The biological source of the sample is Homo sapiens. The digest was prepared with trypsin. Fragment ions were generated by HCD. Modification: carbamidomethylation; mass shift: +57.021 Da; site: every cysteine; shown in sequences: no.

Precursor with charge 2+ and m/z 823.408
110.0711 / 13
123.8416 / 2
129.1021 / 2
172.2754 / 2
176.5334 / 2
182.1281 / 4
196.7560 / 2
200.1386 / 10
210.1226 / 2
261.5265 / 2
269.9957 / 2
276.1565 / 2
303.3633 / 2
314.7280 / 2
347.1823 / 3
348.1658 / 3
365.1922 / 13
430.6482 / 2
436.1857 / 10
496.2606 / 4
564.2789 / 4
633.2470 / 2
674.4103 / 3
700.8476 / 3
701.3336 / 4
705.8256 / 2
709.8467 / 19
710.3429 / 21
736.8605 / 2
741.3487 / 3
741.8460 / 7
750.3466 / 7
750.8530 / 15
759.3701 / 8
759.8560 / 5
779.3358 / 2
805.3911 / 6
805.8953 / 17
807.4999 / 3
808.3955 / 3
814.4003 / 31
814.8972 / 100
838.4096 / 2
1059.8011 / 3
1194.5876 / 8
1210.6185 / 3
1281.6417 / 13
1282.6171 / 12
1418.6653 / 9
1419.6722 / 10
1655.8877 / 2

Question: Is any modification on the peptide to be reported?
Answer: No modifications to list.

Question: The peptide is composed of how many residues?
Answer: The peptide is 13 residues long.

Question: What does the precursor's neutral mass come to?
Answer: Multiplying (m/z − 1.00728) by 2 gives a neutral mass of 1644.801 Da.

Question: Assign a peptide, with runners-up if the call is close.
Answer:
1. QVHSTERPFKCEK | 0.99

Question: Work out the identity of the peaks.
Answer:
Imm-H 110.0711
y1-H2O 129.1021
a2 200.1386
b2-H2O 210.1226
y2 276.1565
b3-H2O 347.1823
b3-NH3 348.1658
b3 365.1922
y3 436.1857
y4 564.2789
y11-H2O++ 700.8476
y11-NH3++ 701.3336
y11++ 709.8467
y11++ iso1 710.3429
b12-H2O++ 741.3487
b12-NH3++ 741.8460
b12++ 750.3466
y12-NH3++ 750.8530
y12++ 759.3701
y6 808.3955
precursor-H2O++ 814.4003
precursor-NH3++ 814.8972
b7 838.4096
y9 1194.5876
b10 1210.6185
y10 1281.6417
y11 1418.6653
y11 iso1 1419.6722

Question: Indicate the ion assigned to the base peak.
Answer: The peak at m/z 814.8972 is the ion precursor-NH3++, which here means the whole peptide after loss of ammonia.